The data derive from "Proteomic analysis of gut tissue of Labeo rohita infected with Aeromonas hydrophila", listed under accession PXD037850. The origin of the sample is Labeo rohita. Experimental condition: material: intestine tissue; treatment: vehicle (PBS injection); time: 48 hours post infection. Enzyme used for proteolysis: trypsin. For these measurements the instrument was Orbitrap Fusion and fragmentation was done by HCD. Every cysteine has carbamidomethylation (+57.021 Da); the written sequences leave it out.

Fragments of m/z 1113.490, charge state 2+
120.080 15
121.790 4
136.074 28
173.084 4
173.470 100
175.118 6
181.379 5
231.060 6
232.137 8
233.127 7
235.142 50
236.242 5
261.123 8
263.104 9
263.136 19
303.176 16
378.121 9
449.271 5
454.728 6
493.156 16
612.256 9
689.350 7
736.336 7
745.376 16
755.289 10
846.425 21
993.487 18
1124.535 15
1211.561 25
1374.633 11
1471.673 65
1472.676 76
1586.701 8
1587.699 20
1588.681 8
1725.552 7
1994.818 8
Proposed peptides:
1. YVDDFDPYSMFTAEEIAGR (99%)
Bonds covered: 12 of 18 | Protein match: Harmonin (ROHU_025169, A0A498MGB3) | Position in protein: 490-508 | Neutral mass: 2224.965 Da
Fragment annotation:
120.080: F immonium
136.074: Y immonium
175.118: y1
231.060: int. DD
232.137: y2
233.127: int. PY-28
235.142: a2
261.123: int. PY
263.136: b2
303.176: y3
736.336: y13^2+
745.376: y7
755.289: b6
846.425: y8
993.487: y9
1124.535: y10
1211.561: y11
1374.633: y12
1471.673: y13
1472.676: y13 isotope
1586.701: y14
1994.818: b17